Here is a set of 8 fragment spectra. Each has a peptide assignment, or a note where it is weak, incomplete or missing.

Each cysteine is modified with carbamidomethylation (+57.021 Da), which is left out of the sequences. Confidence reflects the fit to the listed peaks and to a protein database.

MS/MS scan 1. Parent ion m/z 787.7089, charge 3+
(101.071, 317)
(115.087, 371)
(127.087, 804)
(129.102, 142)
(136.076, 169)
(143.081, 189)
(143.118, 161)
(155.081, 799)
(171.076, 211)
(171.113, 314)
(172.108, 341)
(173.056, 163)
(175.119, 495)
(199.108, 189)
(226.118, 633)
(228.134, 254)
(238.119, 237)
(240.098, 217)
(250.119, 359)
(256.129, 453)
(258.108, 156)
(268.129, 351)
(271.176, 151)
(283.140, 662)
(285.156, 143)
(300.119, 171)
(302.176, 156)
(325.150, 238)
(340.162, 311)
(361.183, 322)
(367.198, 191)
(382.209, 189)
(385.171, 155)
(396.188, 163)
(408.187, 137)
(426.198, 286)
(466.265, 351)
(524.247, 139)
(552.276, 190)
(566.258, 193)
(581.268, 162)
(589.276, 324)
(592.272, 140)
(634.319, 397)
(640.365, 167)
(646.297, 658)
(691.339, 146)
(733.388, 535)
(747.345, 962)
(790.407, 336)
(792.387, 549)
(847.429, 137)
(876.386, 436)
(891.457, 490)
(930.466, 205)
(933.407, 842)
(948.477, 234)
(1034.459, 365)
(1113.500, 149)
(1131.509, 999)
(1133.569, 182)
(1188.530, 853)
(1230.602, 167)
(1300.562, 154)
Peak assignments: y1 +R at 175.119, y3 +GE at 361.183, y5 +PM at 589.276, y6 +G at 646.297, y7 +T at 747.345, y8 +E at 876.386, y9 +G at 933.407, y10 +T at 1034.459, y11 +P at 1131.509, y11++ at 566.258, y12 +G at 1188.530, b3 +TGP at 256.129, b5 +P(+15.99)G at 426.198, b9 at 792.387, b10 +V at 891.457, b11 +G at 948.477, b14 +PQG at 1230.602, y11-H2O at 1113.500, b3-H2O at 238.119, b5-H2O at 408.187, b11-H2O at 930.466, a3 at 228.134, internal GP-CO at 127.087, internal P(+15.99)G-CO at 143.081, internal GP at 155.081, internal P(+15.99)G at 171.076, internal PT-CO at 171.113, internal PT at 199.108, internal PQ at 226.118, internal GPP(+15.99) at 268.129, internal GPQ at 283.140, internal GPP(+15.99)G at 325.150, internal GPQG at 340.162, internal PP(+15.99)GV at 367.198, internal VGPQ at 382.209, internal PTGE at 385.171, internal PP(+15.99)GVV at 466.265, imm(Q) at 101.071
Proposed peptides:
* TGPP(+15.99)GPP(+15.99)GVVGPQGPTGETGPMGER 0.70

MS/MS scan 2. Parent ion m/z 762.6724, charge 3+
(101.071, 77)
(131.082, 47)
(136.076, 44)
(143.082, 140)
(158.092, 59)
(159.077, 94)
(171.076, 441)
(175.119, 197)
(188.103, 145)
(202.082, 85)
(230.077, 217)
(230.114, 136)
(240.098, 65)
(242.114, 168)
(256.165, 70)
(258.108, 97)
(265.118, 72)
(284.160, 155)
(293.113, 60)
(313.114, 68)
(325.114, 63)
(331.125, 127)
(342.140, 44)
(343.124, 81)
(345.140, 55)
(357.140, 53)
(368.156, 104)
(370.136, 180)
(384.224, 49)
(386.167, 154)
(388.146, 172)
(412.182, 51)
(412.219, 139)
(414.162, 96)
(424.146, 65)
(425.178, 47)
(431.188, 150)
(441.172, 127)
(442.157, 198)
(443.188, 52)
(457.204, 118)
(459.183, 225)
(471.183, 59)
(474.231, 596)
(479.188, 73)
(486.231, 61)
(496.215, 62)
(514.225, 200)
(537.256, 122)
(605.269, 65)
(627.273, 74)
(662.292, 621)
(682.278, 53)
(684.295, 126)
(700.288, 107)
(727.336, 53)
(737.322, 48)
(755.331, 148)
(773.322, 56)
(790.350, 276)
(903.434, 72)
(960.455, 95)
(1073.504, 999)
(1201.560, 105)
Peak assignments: y1 +R at 175.119, y4 +P(+15.99)GE at 474.231, y5 +M at 605.269, y6 +G at 662.292, y7 +Q at 790.350, y8 +L at 903.434, y9 +G at 960.455, y10 +P(+15.99) at 1073.504, y10++ at 537.256, b3 +GSP(+15.99) at 258.108, b5 +GP at 412.182, y1-NH3 at 158.092, y4-NH3 at 457.204, y7-NH3 at 773.322, b3-H2O at 240.098, a3 at 230.114, internal GT-CO at 131.082, internal P(+15.99)G-CO at 143.082, internal GT at 159.077, internal P(+15.99)G at 171.076, internal GPS at 242.114, internal P(+15.99)GL at 284.160, internal GDTG at 331.125, internal P(+15.99)GLQ at 412.219, imm(Q) at 101.071
Proposed peptides:
* GSP(+15.99)GPSGTP(+15.99)GDTGP(+15.99)P(+15.99)GLQGMP(+15.99)GER 0.30
* GSP(+15.99)GP(+15.99)SGTP(+15.99)GDTGPP(+15.99)GLQGMP(+15.99)GER 0.10
The doubt is over which residue is modified.

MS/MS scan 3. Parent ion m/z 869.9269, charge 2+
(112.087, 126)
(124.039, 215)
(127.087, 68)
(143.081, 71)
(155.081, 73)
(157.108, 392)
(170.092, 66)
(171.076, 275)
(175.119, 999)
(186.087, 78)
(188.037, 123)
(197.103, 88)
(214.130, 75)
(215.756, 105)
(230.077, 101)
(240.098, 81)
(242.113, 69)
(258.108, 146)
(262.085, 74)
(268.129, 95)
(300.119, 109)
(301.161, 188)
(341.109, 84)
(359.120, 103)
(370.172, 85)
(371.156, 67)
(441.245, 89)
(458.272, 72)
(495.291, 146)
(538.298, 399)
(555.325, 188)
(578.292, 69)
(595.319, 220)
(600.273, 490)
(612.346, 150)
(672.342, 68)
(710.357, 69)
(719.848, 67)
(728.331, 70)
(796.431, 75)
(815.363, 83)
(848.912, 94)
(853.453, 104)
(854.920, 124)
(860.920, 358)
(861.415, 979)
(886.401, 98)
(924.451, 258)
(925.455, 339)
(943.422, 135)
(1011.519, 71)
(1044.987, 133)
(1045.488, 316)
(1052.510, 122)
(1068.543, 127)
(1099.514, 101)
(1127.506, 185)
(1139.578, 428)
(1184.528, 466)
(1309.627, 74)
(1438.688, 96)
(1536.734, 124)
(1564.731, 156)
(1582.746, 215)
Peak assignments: y1 +R at 175.119, y4 +P(+15.99)GL at 458.272, y5 +P at 555.325, y6 +G at 612.346, y8 +P(+15.99)A at 796.431, y9 +G at 853.453, y11 +SA at 1011.519, y12 +G at 1068.543, y13 +A at 1139.578, y16 +P(+15.99)GE at 1438.688, y16++ at 719.848, y18 +GS at 1582.746, b2 +RG at 214.130, b3 +S at 301.161, b6 +P(+15.99)GE at 600.273, b8 +AG at 728.331, b9 +S at 815.363, b10 +A at 886.401, b11 +G at 943.422, b13 +P(+15.99)A at 1127.506, b14 +G at 1184.528, b18 at 1564.731, y1-H2O at 157.108, y4-NH3 at 441.245, y5-NH3 at 538.298, y6-NH3 at 595.319, b2-NH3 at 197.103, a13 at 1099.514, a18 at 1536.734, prec-H2O++ at 860.920, prec-NH3++ at 861.415, internal GP-CO at 127.087, internal P(+15.99)G-CO at 143.081, internal GP at 155.081, internal P(+15.99)G at 171.076, internal GSP(+15.99)-H2O at 240.098, internal AGP(+15.99) at 242.113, internal GSP(+15.99) at 258.108, internal GPP(+15.99) at 268.129, internal P(+15.99)GE at 300.119, internal P(+15.99)GEA at 371.156, imm(R-NH3) at 112.087
Proposed peptides:
* RGSP(+15.99)GEAGSAGP(+15.99)AGPP(+15.99)GLR 0.70

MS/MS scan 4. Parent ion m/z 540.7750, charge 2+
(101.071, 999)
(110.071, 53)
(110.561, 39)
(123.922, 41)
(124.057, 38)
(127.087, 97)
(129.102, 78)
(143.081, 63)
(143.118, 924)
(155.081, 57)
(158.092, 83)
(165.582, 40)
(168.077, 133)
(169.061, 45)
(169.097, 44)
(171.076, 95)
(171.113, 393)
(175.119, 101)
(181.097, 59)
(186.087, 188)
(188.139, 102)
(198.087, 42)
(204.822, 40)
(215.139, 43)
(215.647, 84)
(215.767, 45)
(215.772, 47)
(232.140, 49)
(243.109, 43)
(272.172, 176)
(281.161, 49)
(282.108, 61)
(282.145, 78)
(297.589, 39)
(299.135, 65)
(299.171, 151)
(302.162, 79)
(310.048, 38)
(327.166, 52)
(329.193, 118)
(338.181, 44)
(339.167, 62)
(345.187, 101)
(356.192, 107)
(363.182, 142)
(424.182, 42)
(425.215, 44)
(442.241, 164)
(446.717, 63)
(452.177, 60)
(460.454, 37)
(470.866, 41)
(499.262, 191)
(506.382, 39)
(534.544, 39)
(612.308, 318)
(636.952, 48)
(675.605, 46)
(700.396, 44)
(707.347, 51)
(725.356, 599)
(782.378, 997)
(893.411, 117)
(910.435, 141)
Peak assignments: y1 +R at 175.119, y2 +G at 232.140, y3 +P(+15.99) at 345.187, y4 +P at 442.241, y5 +G at 499.262, y6 +P(+15.99) at 612.308, y7 +P(+15.99) at 725.356, y7++ at 363.182, y8 +G at 782.378, y9 +Q at 910.435, b2 +GL at 171.113, b3 +Q at 299.171, b4 +G at 356.192, y1-NH3 at 158.092, y4-NH3 at 425.215, y9-NH3 at 893.411, b3-H2O at 281.161, b3-NH3 at 282.145, b4-H2O at 338.181, b4-NH3 at 339.167, a2 at 143.118, internal GP-CO at 127.087, internal GP(+15.99)-CO at 143.081, internal GP at 155.081, internal GP(+15.99) at 171.076, internal QG at 186.087, internal QGP(+15.99) at 299.135, imm(Q) at 101.071
Proposed peptides:
* GLQGP(+15.99)P(+15.99)GPP(+15.99)GR 0.70

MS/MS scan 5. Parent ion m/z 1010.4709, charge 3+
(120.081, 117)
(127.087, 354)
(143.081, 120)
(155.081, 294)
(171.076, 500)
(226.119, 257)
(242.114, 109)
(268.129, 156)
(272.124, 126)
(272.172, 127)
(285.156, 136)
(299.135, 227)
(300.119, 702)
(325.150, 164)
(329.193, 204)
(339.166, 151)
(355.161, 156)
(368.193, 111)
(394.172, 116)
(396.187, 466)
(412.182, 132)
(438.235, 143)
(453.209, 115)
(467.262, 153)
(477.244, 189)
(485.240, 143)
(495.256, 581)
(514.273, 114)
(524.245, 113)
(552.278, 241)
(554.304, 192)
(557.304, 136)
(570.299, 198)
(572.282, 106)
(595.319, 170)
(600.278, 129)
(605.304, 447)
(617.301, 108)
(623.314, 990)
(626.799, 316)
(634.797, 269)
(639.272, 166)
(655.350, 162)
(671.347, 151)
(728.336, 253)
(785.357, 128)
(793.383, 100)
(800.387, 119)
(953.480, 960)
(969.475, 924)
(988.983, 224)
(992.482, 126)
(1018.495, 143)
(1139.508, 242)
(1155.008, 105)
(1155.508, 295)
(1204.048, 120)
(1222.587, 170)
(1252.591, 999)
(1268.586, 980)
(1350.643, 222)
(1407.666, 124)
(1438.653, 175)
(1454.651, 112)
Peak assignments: y2 +PR at 272.172, y3 +G at 329.193, y6 +GP(+15.99)A at 570.299, y7 +T at 671.347, y10 +P(+15.99)GQ at 969.475, y10++ at 485.240, y13 +P(+15.99)GE at 1268.586, y13++ at 634.797, y15 +GE at 1454.651, y25++ at 1204.048, b2 +GP at 155.081, b3 +P(+15.99) at 268.129, b4 +G at 325.150, b5 +A at 396.187, b6 +V at 495.256, b7 +G at 552.278, b8 +A at 623.314, b10 +P(+15.99)G at 793.383, b12 +PQ at 1018.495, b14 +GF at 1222.587, b15 +Q at 1350.643, b16 +G at 1407.666, b6-H2O at 477.244, b8-H2O at 605.304, a2 at 127.087, a5 at 368.193, a6 at 467.262, a8 at 595.319, internal P(+15.99)G-CO at 143.081, internal P(+15.99)G at 171.076, internal PQ at 226.119, internal P(+15.99)GA at 242.114, internal TGP(+15.99) at 272.124, internal GAVG at 285.156, internal P(+15.99)GQ at 299.135, internal GEP(+15.99) at 300.119, internal PP(+15.99)GA at 339.166, internal PAGE at 355.161, internal PP(+15.99)GAV at 438.235, internal P(+15.99)GPQG at 453.209, internal P(+15.99)GPQGF at 600.278, imm(F) at 120.081
Proposed peptides:
* GPP(+15.99)GAVGAP(+15.99)GPQGFQGPAGEP(+15.99)GEP(+15.99)GQTGP(+15.99)AGPR 0.55
* GPP(+15.99)GAVGAP(+15.99)GPQGFQGP(+15.99)AGEP(+15.99)GEP(+15.99)GQTGPAGPR 0.10
The doubt is over which residue is modified.

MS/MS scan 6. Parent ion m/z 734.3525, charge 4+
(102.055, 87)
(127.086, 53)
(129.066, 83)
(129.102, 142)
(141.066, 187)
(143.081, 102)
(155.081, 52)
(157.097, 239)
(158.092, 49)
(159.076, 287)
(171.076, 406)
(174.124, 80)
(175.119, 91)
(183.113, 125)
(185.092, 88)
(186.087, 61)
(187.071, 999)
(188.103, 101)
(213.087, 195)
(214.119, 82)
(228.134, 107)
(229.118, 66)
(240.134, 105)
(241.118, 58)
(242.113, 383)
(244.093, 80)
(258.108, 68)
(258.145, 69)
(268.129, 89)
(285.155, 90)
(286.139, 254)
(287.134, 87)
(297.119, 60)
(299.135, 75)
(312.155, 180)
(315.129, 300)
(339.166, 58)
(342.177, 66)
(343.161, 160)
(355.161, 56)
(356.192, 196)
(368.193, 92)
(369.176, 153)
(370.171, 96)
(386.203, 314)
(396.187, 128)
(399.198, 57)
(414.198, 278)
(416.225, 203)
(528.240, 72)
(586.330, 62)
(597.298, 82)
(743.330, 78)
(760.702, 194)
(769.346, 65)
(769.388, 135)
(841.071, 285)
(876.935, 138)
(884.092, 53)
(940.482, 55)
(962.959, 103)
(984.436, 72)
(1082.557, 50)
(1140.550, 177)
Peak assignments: y1 +R at 175.119, y4 +P(+15.99)GA at 416.225, y6 +GI at 586.330, y12 at 1082.557, y16++ at 769.388, y19++ +SGA at 876.935, y21++ +GD at 962.959, y25++ at 1140.550, y25+++ at 760.702, y28+++ +P(+15.99)GA at 841.071, b2 +GE at 187.071, b3 +V at 286.139, b4 +G at 343.161, b5 +A at 414.198, y1-NH3 at 158.092, y4-NH3 at 399.198, y6-NH3++ at 285.155, b3-H2O at 268.129, b5-H2O at 396.187, a2 at 159.076, a3 at 258.145, a5 at 386.203, internal GP-CO at 127.086, internal GA at 129.066, internal VG-CO at 129.102, internal P(+15.99)G-CO at 143.081, internal GP at 155.081, internal VG at 157.097, internal P(+15.99)G at 171.076, internal AP(+15.99) at 185.092, internal VGA at 228.134, internal EV at 229.118, internal GAP(+15.99) at 242.113, internal GTAG at 287.134, internal GAP(+15.99)G at 299.135, internal P(+15.99)GAP(+15.99) at 355.161, internal P(+15.99)GGK at 356.192, internal PP(+15.99)GT at 369.176, internal P(+15.99)GGKGD at 528.240, imm(E) at 102.055
Proposed peptides:
* GEVGAP(+15.99)GAP(+15.99)GGKGDSGAP(+15.99)GERGPP(+15.99)GTAGIP(+15.99)GAR 0.35

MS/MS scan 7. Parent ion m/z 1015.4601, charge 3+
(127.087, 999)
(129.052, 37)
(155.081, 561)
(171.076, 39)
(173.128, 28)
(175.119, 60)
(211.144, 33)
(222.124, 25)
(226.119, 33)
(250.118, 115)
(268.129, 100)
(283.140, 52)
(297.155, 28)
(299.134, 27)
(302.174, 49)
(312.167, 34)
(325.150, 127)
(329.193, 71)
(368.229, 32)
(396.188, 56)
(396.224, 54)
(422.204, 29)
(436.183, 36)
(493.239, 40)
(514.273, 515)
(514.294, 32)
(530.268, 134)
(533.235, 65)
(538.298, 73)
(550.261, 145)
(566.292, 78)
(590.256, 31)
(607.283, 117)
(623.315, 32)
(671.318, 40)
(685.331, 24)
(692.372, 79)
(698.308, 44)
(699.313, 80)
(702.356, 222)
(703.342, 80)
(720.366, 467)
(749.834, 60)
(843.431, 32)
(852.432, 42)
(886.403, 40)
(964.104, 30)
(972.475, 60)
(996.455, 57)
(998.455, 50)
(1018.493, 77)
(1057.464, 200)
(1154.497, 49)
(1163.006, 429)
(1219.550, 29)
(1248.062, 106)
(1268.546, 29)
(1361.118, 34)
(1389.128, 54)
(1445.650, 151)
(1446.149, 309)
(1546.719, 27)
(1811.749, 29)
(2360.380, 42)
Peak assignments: y1 +R at 175.119, y3 +PG at 329.193, y5 +GQ at 514.273, y9 at 886.403, y11 +GN at 1057.464, y15++ at 749.834, y24++ at 1163.006, y25++ +L at 1219.550, y26++ +G at 1248.062, y29++ +GPQ at 1389.128, y30++ +P(+15.99) at 1445.650, y30+++ at 964.104, y31+++ +P at 996.455, b2 +GP at 155.081, b3 +P(+15.99) at 268.129, b4 +G at 325.150, b5 +P at 422.204, b6 +Q at 550.261, b7 +G at 607.283, b8 +L at 720.366, b11 +P(+15.99)GQ at 1018.493, b17 at 1546.719, y3-NH3 at 312.167, b3-H2O at 250.118, b6-NH3 at 533.235, b7-NH3 at 590.256, b8-H2O at 702.356, b8-NH3 at 703.342, a2 at 127.087, a4 at 297.155, a8 at 692.372, internal P(+15.99)G at 171.076, internal PQ at 226.119, internal GPQ at 283.140, internal P(+15.99)GQ at 299.134, internal P(+15.99)GPQ at 396.188, internal PQGL at 396.224, internal PP(+15.99)GPQ at 493.239, internal P(+15.99)GPQGL at 566.292, y30++ M+1 at 1446.149
Proposed peptides:
* GPP(+15.99)GPQGLP(+15.99)GQP(+15.99)GTAGEP(+15.99)GRDGNP(+15.99)GSDGQPGR 0.40

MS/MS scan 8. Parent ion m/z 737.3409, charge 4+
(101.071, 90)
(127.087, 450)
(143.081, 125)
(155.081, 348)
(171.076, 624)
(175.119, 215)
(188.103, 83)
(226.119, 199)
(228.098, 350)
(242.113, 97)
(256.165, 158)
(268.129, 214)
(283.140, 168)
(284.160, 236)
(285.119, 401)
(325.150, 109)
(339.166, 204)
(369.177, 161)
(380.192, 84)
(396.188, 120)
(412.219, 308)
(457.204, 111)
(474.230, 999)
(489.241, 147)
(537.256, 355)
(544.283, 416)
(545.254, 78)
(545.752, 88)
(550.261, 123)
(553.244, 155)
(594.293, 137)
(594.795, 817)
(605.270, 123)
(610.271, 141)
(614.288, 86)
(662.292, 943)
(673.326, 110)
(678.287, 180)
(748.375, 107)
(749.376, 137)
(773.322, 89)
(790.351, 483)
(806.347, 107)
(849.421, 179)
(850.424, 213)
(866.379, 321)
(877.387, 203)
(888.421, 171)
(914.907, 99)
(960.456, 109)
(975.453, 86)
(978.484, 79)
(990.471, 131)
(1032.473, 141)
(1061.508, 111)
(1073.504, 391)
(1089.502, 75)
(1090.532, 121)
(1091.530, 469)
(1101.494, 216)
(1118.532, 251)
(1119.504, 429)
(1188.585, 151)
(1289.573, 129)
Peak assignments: y1 +R at 175.119, y5 at 489.241, y18++ at 866.379, y19++ +P at 914.907, b2 +GP at 155.081, b3 +P(+15.99) at 268.129, b4 +G at 325.150, b6 +PM at 553.244, b7 +G at 610.271, b10 +PP(+15.99)G at 877.387, b11 +L at 990.471, b12 +A at 1061.508, b13 +G at 1118.532, a2 at 127.087, a13 at 1090.532
Proposed peptides:
* GPP(+15.99)GPMGPP(+15.99)GLAGPP(+15.99)GESGREGSP(+15.99)GAEGSP(+15.99)GR 0.35

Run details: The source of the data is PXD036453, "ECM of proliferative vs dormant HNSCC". Species listed for the study: Homo sapiens and Mus musculus. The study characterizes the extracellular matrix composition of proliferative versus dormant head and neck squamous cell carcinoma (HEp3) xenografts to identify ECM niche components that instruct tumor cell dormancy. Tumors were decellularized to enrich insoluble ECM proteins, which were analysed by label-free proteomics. Proteolysis was carried out with trypsin. Mass spectrometer: LTQ Orbitrap Velos.